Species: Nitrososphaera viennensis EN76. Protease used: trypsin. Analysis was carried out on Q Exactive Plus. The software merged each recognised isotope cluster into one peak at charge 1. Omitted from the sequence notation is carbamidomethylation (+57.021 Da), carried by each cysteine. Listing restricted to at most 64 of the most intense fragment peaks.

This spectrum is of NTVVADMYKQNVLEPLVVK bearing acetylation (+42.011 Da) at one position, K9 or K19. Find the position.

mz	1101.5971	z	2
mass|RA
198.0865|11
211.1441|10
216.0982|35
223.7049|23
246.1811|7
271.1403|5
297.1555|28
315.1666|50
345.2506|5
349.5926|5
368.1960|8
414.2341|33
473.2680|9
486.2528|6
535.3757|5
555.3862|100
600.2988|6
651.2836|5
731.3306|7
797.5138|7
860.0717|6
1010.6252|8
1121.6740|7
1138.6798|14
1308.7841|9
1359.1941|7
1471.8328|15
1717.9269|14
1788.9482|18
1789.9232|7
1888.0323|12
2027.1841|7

The location is K9: NTVVADMYK[Acetyl]QNVLEPLVVK. The site that agrees with y5 at 555.3862, y9 at 1010.6252 and y10 at 1138.6798 is K9 and not K19.

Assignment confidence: strong
Labelled peaks:
- b2-H2O, 198.09
- int PL, 211.14
- b2, 216.10
- y2, 246.18
- b3-H2O, 297.16
- b3, 315.17
- y3, 345.25
- b4, 414.23
- y5, 555.39
- b6, 600.30
- b7, 731.33
- y7, 797.51
- y9, 1010.63
- y10, 1138.68
- y11, 1308.78
- y12, 1471.83
- y14, 1717.93
- y15, 1788.95
- y16, 1888.03